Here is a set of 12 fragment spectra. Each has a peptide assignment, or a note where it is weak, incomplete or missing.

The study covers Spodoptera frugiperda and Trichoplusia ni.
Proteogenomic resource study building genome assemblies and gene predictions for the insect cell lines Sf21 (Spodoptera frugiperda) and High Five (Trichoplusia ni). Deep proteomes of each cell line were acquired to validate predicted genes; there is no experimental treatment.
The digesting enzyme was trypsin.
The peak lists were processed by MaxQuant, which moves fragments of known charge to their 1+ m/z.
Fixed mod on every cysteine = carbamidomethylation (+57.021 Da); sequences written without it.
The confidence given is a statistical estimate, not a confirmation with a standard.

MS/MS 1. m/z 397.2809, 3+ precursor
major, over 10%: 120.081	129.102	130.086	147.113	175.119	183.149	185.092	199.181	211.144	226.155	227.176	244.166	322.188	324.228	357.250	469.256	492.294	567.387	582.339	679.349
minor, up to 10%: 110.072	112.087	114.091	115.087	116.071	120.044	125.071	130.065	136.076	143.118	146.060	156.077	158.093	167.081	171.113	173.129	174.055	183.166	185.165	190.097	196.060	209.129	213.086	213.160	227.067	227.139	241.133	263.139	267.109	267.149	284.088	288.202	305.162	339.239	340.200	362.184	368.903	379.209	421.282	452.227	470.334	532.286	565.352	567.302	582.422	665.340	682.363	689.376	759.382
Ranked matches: unidentified
Observed mass: 1188.821 Da

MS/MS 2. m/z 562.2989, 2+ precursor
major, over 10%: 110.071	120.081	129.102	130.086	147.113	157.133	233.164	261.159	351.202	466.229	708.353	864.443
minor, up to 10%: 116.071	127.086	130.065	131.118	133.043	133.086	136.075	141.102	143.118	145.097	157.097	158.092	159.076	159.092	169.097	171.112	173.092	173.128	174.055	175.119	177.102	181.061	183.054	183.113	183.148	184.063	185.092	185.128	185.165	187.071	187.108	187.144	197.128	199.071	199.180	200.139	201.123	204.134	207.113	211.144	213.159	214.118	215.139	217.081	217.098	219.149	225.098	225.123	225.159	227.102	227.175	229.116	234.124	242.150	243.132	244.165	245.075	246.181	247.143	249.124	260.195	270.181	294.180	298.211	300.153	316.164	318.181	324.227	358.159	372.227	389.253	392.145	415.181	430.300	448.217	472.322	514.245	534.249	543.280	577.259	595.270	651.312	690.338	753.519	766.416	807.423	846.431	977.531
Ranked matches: not identified
Observed mass: 1122.583 Da

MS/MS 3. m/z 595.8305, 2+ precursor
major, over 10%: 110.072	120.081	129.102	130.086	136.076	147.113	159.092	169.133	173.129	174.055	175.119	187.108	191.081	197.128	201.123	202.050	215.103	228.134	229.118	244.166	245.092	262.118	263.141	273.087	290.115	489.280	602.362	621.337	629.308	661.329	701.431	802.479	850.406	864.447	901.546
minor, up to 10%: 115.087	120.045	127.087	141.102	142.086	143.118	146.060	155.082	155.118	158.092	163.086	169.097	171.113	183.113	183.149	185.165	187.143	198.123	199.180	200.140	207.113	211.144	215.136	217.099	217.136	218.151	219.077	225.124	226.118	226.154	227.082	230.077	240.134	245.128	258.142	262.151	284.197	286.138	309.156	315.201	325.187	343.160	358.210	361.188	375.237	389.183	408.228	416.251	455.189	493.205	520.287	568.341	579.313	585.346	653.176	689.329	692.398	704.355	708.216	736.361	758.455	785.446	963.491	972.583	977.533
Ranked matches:
1. MSAVNLLSSLR [40%]
2. other [60%]
Observed mass: 1189.646 Da
Interpreted peaks: 802.479 -> y7, 290.115 -> b3, 262.118 -> a3, 901.546 -> y8, 175.119 -> y1, 191.081 -> a2, 972.583 -> y9, 389.183 -> b4, 361.188 -> a4, 375.237 -> y3, 219.077 -> b2, 158.092 -> y1-NH3, 358.210 -> y3-NH3, 785.446 -> y7-NH3

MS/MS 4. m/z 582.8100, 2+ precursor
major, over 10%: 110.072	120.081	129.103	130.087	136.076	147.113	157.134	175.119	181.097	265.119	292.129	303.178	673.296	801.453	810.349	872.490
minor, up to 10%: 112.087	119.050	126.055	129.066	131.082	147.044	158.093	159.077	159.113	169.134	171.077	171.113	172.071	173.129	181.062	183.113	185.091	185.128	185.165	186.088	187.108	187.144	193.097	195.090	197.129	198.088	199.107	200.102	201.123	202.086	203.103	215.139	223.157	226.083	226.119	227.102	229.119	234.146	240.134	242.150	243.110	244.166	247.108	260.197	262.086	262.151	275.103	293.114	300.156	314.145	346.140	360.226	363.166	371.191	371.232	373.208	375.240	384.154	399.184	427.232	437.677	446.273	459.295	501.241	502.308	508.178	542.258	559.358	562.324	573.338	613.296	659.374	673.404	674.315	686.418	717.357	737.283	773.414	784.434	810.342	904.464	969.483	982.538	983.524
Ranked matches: none found
Observed mass: 1163.605 Da

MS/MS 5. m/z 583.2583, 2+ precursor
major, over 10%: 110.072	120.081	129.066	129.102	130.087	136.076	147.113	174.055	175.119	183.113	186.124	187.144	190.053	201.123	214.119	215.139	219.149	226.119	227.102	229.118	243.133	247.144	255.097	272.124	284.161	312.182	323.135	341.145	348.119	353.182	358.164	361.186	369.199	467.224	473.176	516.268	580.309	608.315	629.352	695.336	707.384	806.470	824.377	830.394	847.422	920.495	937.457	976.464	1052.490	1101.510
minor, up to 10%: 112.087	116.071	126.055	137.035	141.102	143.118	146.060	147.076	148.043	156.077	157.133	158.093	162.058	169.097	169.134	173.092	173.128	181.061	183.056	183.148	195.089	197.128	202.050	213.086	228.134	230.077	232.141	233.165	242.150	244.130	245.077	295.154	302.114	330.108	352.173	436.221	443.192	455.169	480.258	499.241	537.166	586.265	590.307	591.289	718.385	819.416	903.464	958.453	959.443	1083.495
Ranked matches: no reliable match
Observed mass: 1164.502 Da

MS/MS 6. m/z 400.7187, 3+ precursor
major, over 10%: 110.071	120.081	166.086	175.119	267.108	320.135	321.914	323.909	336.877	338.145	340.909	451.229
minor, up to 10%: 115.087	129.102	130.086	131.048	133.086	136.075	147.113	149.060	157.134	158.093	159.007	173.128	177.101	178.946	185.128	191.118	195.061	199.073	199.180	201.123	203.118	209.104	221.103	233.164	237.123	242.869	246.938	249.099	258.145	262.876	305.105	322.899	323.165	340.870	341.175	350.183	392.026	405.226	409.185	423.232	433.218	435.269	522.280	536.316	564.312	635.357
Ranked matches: none found
Observed mass: 1199.134 Da

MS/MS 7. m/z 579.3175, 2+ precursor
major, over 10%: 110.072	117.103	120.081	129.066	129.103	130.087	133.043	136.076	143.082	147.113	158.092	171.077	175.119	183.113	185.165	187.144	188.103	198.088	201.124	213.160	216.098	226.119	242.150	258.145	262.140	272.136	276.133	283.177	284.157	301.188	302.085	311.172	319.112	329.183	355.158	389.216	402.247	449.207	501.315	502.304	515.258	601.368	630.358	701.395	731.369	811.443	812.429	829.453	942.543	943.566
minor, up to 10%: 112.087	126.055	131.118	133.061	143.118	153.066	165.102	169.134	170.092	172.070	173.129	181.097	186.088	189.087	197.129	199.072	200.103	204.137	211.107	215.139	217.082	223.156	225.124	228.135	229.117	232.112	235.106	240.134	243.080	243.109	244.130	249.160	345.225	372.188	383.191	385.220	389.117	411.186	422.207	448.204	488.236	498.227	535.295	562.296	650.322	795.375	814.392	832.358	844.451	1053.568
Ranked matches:
1. NTIQAEVLNR [99%]
PTMs: none | Elemental formula: C48H84N16O17 | Matched intensity: 49% | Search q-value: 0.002 | Observed mass: 1156.620 Da
Interpreted peaks: 829.453 -> y7, 701.395 -> y6, 216.098 -> b2, 175.119 -> y1, 198.088 -> b2-H2O, 188.103 -> a2, 185.165 -> VL-CO internal, 812.429 -> y7-NH3, 811.443 -> y7-H2O, 630.358 -> y5, 942.543 -> y8, 311.172 -> b3-H2O, 501.315 -> y4, 201.124 -> EV-CO internal, 402.247 -> y3, 187.144 -> TI-CO internal, 213.160 -> VL internal, 242.150 -> IQ internal, 329.183 -> b3, 158.092 -> y1-NH3, 301.188 -> a3, 272.136 -> y2-NH3, 199.072 -> b2-NH3, 197.129 -> TI-H2O internal, 228.135 -> LN internal, 215.139 -> TI internal, 385.220 -> y3-NH3, 112.087 -> imm(R-NH3), 229.117 -> EV internal, 211.107 -> EV-H2O internal, 200.103 -> QA internal

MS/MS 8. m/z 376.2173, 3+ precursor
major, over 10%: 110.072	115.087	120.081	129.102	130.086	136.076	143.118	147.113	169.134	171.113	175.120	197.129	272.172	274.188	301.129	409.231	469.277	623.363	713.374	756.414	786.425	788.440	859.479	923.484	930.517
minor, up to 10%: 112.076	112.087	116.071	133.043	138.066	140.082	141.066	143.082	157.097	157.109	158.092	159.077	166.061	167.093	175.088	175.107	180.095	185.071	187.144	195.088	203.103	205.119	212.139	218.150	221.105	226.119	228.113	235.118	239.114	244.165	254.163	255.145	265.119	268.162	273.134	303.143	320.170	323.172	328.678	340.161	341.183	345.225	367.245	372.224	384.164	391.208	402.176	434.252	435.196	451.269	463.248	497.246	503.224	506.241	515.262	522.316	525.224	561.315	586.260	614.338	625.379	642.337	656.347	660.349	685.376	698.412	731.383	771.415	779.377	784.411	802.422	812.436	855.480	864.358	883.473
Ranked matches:
1. PVAAYRPPGAK [90%]
PTMs: none | Elemental formula: C52H83N15O13 | Matched intensity: 37% | Observed mass: 1125.630 Da
Interpreted peaks: 169.134 -> a2, 130.086 -> y1-NH3, 129.102 -> y1-H2O, 930.517 -> y9, 859.479 -> y8, 136.076 -> imm(Y), 788.440 -> y7, 147.113 -> y1, 197.129 -> b2, 469.277 -> y5, 625.379 -> y6, 391.208 -> AYR internal, 112.087 -> imm(R-NH3), 268.162 -> b3, 226.119 -> PGA internal, 218.150 -> y2, 372.224 -> y4, 771.415 -> y7-NH3, 323.172 -> PPGA internal

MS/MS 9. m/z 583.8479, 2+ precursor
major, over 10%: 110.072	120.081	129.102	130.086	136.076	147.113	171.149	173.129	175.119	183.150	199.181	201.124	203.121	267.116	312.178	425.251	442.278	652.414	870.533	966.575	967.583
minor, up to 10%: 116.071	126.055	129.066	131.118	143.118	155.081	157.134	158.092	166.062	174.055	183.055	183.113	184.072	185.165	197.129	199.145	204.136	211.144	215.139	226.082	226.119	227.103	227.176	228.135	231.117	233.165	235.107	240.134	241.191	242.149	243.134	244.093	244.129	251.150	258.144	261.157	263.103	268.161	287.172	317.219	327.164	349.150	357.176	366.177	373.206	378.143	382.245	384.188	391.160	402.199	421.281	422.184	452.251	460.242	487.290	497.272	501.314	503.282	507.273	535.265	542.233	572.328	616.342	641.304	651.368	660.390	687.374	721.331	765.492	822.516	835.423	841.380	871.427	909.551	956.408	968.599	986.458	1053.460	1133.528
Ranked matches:
1. TVGPIPREGLK [35%]
2. other [65%]
Observed mass: 1165.681 Da
Interpreted peaks: 173.129 -> a2, 967.583 -> y9 M+1, 966.575 -> y9, 129.102 -> y1-H2O, 201.124 -> b2, 147.113 -> y1, 130.086 -> y1-NH3, 258.144 -> b3, 909.551 -> y8, 240.134 -> b3-H2O, 183.113 -> b2-H2O, 317.219 -> y3

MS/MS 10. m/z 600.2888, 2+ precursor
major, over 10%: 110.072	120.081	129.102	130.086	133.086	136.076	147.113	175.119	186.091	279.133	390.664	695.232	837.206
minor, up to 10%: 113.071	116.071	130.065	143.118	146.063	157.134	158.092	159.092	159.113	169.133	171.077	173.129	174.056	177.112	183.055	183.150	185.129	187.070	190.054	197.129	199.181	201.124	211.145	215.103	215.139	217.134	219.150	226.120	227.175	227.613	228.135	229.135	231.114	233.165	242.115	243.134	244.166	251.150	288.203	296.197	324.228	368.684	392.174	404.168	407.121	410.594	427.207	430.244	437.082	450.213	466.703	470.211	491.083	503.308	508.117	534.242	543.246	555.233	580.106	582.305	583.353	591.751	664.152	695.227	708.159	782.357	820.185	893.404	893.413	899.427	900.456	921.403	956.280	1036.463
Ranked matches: unassigned
Observed mass: 1198.563 Da

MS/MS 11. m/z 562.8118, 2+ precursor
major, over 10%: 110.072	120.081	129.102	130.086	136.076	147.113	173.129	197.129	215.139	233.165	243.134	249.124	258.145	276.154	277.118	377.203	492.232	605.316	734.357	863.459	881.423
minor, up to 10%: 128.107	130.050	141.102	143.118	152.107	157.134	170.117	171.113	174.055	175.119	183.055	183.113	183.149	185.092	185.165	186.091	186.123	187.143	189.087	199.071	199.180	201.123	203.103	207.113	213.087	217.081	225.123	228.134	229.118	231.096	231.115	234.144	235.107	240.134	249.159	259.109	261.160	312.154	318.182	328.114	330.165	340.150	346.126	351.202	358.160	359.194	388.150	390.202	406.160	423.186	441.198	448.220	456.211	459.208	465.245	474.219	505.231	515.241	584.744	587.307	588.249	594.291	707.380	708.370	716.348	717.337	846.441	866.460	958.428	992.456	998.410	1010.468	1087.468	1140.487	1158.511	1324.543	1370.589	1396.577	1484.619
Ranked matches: none found
Observed mass: 1123.609 Da

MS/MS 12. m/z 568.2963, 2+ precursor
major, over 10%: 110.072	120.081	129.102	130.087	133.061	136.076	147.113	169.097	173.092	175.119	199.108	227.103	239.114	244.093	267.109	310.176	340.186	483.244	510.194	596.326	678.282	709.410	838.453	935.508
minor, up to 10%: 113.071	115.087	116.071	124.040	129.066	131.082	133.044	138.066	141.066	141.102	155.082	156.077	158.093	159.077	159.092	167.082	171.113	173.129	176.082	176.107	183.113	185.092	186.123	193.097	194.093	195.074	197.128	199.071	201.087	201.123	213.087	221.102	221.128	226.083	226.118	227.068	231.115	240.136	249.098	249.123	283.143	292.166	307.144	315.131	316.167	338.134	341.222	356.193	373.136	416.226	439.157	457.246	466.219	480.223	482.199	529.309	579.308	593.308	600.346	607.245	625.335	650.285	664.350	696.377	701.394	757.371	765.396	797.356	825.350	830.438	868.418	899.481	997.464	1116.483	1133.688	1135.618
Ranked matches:
1. AEPELLGNHR [95%]
PTMs: none | Elemental formula: C48H78N16O16 | Matched intensity: 30% | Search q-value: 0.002 | Observed mass: 1134.578 Da
Interpreted peaks: 110.072 -> imm(H), 175.119 -> y1, 935.508 -> y8, 709.410 -> y6, 596.326 -> y5, 483.244 -> y4, 173.092 -> a2, 838.453 -> y7, 340.186 -> PEL internal, 201.087 -> b2, 158.093 -> y1-NH3, 466.219 -> y4-NH3